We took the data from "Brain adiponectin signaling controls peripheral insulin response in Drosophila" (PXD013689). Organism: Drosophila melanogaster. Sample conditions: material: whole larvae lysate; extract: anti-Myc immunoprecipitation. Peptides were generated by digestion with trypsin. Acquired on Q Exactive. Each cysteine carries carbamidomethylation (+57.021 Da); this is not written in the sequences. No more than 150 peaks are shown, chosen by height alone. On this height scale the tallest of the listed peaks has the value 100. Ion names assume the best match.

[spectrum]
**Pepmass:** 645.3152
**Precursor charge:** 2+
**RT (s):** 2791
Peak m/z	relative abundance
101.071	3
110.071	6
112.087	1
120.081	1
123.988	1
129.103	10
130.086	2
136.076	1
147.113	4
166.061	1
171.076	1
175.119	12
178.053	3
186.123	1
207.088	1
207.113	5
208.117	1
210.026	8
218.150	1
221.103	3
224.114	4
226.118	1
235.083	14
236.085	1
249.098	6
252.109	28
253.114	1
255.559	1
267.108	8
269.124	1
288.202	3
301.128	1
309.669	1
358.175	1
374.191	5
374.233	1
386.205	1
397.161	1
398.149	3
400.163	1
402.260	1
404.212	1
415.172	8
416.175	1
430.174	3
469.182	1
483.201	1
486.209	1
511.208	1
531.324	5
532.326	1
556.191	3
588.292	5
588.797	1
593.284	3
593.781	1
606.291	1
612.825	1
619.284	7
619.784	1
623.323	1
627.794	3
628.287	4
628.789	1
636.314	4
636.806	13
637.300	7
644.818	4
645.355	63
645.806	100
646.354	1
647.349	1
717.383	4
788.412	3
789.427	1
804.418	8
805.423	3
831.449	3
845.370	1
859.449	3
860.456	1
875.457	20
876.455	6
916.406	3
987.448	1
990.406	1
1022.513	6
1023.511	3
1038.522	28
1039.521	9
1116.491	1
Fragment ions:
175.12 → y1
531.32 → y4
717.38 → y6
804.42 → y7
875.46 → y8
1038.52 → y9
588.29 → y10^2
252.11 → b2
415.17 → b3
486.21 → b4
235.08 → b2-NH3
397.16 → b3-H2O
398.15 → b3-NH3
469.18 → b4-NH3
224.11 → a2
636.31 → p-H2O^2
636.81 → p-NH3^2
301.13 → int. HY
110.07 → Imm-H
112.09 → Imm-R-NH3
136.08 → Imm-Y
236.09 → b2-NH3 M+1
253.11 → b2 M+1
416.18 → b3 M+1
532.33 → y4 M+1
588.80 → y10^2 M+1
805.42 → y7 M+1
876.46 → y8 M+1
1039.52 → y9 M+1
Possible sequences:
* NHYASADIKDR (0.99)
Formula: C54H84N18O19
Monoisotopic mass: 1288.6160 Da
Precursor error: -0.1 ppm
Matched intensity: 38%
Bonds covered: 7 of 10
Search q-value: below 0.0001
Precursor neutral mass: 1288.616 Da